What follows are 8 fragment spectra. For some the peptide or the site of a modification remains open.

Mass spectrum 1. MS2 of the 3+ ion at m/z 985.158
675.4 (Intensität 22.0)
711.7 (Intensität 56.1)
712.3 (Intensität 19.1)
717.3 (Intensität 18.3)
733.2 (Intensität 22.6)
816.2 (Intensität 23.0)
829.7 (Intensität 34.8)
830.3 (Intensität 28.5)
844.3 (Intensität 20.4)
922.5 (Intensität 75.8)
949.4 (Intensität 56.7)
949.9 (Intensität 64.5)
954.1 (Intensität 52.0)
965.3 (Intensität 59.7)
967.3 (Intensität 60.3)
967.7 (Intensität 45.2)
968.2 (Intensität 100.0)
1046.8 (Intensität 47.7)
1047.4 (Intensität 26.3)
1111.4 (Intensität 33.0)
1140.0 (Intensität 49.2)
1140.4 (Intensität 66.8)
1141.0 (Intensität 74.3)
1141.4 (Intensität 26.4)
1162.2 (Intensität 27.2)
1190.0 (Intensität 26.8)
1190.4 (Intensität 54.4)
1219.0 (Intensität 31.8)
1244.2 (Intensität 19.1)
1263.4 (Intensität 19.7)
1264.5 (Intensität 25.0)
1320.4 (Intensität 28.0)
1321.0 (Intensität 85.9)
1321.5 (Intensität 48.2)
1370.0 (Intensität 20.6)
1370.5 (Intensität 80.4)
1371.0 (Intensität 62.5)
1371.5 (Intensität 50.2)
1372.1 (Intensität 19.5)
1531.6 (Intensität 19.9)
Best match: TLVDFVWYSIAHVPNSDYLLQSEEK
Estimated probability: 0.99
Explained intensity: 35%
Ion assignments:
733.2 y6
711.7 y12++
829.7 y14++
965.3 y17++
1046.8 y18++
1140.4 y19++
1190.0 y20++
1263.4 y21++
1321.0 y22++
1370.5 y23++
675.4 b6
717.3 b12++
1531.6 b13
1111.4 b19++ or b9

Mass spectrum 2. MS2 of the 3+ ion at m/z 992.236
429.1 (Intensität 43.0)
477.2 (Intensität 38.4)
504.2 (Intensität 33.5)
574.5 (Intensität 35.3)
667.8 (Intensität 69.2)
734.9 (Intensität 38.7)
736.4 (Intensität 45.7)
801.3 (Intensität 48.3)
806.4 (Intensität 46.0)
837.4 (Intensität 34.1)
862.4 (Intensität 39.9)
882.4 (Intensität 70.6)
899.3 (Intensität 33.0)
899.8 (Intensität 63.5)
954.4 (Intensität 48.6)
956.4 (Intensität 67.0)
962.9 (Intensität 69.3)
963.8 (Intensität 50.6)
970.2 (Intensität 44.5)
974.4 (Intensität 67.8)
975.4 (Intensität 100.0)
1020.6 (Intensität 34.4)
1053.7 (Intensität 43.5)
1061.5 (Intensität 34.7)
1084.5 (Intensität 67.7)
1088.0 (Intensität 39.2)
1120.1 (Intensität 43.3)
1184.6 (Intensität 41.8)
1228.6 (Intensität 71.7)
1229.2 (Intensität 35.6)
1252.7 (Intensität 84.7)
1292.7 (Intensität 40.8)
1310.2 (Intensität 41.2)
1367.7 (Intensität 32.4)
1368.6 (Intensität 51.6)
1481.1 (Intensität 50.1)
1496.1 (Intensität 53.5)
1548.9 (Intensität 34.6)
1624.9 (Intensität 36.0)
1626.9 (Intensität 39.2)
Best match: LWGMSIILGIVLAIGSWITLTTMFLPK
Estimated probability: 0.90
Explained intensity: 25%
Ion assignments:
504.2 y4
736.4 y6
837.4 y7
1088.0 y20++
801.3 b7
1084.5 b10
1367.7 b13
1624.9 b16
962.9 b18++
1120.1 b21++
1310.2 y24++ or b24++

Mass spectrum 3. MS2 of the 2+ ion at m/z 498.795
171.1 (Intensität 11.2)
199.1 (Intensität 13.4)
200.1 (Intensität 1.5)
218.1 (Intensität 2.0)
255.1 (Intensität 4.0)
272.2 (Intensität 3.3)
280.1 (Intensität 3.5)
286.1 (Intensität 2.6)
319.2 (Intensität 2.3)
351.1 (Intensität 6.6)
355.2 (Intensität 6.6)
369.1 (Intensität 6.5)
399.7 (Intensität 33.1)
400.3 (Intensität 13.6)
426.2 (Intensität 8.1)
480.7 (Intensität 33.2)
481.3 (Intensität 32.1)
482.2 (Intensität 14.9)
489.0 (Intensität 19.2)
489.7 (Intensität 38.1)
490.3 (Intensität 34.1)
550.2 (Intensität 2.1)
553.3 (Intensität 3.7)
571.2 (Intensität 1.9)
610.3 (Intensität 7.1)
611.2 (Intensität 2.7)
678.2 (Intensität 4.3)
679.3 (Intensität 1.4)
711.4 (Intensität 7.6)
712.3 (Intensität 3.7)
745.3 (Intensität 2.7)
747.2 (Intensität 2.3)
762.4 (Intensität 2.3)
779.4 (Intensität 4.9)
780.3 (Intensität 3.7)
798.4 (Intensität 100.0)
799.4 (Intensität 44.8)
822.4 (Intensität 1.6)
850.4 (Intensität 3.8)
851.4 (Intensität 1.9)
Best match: VVSTIAAHAK
Estimated probability: 0.99
Explained intensity: 62%
Ion assignments:
218.1 y2
355.2 y3
426.2 y4
610.3 y6
711.4 y7
798.4 y8
399.7 y8++
199.1 b2
286.1 b3
779.4 b8
850.4 b9
369.1 b4-H2O
553.3 b6-H2O
762.4 b8-NH3
171.1 a2
489.7 precursor-H2O++
611.2 y6 M+1
712.3 y7 M+1
799.4 y8 M+1
851.4 b9 M+1

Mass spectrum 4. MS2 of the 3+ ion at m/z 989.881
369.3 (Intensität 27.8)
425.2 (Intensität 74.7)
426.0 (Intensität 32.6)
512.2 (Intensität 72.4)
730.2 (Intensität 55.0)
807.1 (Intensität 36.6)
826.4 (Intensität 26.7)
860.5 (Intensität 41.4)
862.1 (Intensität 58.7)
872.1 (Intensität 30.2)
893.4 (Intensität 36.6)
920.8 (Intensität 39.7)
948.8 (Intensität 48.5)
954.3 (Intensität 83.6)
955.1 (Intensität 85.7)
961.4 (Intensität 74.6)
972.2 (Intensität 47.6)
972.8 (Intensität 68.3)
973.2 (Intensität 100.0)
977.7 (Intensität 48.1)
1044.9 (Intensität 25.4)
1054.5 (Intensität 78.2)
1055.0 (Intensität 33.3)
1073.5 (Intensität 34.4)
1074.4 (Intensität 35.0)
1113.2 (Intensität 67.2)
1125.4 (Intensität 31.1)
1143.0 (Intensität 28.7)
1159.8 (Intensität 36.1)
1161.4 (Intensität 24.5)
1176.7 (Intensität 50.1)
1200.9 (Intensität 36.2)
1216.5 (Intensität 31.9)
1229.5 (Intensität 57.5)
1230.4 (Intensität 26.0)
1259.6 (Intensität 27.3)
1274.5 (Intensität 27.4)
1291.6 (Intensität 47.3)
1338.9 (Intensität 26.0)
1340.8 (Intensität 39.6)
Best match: SISVYTPLIYVFILVVSLVMFASSYR
Estimated probability: 0.90
Explained intensity: 26%
Ion assignments:
425.2 y3
512.2 y4
730.2 y6
1073.5 y9
1259.6 y11
1291.6 y22++
1340.8 y23++
369.3 b4-H2O
1044.9 y18-H2O++ or b19-H2O++
1054.5 y18++ or b19++

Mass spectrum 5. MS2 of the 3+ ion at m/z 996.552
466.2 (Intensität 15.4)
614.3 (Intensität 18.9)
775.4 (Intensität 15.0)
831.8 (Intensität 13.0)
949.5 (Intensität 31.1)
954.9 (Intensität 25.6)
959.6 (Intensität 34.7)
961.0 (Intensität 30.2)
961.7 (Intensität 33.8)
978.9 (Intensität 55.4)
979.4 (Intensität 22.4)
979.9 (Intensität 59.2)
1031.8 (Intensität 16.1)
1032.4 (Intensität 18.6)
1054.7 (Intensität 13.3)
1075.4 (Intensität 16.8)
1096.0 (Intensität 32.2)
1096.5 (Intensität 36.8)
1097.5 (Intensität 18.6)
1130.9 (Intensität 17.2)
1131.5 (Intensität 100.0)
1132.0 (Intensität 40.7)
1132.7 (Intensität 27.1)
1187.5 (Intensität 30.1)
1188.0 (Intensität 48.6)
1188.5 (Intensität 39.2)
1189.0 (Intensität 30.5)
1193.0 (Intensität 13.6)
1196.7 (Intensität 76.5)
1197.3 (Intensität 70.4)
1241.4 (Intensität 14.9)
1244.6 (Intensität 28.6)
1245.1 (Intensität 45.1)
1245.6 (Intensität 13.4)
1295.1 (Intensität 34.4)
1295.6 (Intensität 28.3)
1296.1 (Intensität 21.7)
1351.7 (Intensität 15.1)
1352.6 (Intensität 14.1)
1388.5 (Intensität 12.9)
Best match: QSALTLLAQSITVLEDVNNILHPAVAEK
Estimated probability: 0.90
Explained intensity: 27%
Ion assignments:
775.4 y14++
831.8 y15++
1031.8 y19++
1096.0 y20++
1131.5 y21++
1244.6 y23++
1295.1 y24++
1351.7 y25++
949.5 b18++
614.3 y6 or b6
1187.5 y22++ or b22++

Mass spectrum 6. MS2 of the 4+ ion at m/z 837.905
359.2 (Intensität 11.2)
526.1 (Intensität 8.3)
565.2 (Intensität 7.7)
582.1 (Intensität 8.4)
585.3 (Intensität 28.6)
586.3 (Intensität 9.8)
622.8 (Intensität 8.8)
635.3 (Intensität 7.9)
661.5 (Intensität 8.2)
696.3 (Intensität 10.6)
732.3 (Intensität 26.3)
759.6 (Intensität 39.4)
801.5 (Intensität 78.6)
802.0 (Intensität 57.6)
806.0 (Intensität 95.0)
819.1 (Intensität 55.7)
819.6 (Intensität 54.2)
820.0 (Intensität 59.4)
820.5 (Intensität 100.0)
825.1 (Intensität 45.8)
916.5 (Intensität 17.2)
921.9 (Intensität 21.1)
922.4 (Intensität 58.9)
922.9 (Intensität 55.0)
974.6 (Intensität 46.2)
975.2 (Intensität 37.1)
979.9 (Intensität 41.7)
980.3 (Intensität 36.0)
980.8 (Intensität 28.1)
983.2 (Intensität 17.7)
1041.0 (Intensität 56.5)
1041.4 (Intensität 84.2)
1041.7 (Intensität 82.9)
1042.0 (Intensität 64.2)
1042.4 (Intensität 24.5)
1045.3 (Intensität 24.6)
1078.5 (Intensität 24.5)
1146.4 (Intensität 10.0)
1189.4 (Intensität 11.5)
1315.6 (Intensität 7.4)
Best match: KTELIFVDDNSQDGSVEEVDALAHQGYNVR
Estimated probability: 0.90
Explained intensity: 19%
Ion assignments:
565.2 y10++
922.9 y17++
979.9 y18++
802.0 y22+++
359.2 b3
585.3 b5
732.3 b6
1146.4 b21++
1078.5 y20-H2O++
696.3 b12++ or y19+++
586.3 b5 M+1

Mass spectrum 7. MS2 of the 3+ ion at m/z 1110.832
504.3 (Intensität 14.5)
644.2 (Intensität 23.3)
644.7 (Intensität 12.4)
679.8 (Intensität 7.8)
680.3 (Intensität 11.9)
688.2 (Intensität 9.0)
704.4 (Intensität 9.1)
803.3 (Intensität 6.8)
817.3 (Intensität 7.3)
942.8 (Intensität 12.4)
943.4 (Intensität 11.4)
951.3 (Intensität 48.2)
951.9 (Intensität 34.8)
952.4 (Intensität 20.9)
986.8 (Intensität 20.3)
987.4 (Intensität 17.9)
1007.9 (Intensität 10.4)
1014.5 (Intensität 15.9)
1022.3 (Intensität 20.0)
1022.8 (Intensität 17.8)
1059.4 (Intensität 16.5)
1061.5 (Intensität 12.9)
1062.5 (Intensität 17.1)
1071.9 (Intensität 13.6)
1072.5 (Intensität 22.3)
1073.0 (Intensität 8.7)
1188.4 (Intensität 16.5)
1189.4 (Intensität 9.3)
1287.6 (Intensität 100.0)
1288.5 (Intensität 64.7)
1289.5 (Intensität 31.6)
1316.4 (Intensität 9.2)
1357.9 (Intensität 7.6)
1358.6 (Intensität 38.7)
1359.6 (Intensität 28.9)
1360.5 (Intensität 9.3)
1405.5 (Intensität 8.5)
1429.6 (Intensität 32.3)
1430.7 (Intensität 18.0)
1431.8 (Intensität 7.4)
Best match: EEEQTAEELEQEQDNVAAPEEEVTVVEEK
Estimated probability: 0.99
Explained intensity: 71%
Ion assignments:
504.3 y4
704.4 y6
803.3 y7
1061.5 y9
1287.6 y11
644.2 y11++
1358.6 y12
680.3 y12++
1429.6 y13
943.4 y17++
1007.9 y18++
1072.5 y19++
1357.9 y24++
688.2 b6
817.3 b7
1059.4 b9
1188.4 b10
1316.4 b11
951.3 b16++
986.8 b17++
1022.3 b18++
1189.4 b10 M+1
1288.5 y11 M+1
1359.6 y12 M+1
1430.7 y13 M+1

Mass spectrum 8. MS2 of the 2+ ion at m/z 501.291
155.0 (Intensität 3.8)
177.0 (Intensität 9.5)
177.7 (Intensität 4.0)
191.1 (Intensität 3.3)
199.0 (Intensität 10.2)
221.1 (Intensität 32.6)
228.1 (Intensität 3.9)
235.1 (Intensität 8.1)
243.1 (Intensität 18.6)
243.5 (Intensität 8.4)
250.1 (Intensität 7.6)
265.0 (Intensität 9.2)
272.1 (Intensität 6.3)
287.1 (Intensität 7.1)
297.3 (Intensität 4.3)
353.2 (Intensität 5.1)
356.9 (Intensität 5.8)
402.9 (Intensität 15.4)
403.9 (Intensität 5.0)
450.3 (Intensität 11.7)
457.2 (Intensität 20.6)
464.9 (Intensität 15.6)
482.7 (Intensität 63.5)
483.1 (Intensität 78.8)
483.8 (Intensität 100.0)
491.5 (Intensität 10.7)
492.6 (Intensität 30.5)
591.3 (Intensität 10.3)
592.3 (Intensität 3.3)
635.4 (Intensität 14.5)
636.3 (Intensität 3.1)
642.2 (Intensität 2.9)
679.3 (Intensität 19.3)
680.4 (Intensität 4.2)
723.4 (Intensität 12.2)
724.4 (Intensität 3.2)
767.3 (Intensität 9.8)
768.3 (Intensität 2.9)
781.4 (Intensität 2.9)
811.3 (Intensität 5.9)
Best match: none found

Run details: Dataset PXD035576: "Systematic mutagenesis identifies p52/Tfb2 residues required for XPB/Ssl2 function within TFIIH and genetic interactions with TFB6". The biological source of the sample is Saccharomyces cerevisiae. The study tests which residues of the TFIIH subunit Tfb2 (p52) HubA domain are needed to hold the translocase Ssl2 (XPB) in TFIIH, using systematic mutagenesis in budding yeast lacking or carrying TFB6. Digestion of the proteins employed trypsin. Instrument used: Orbitrap Eclipse. Expect fragment mass errors of up to 0.5 m/z.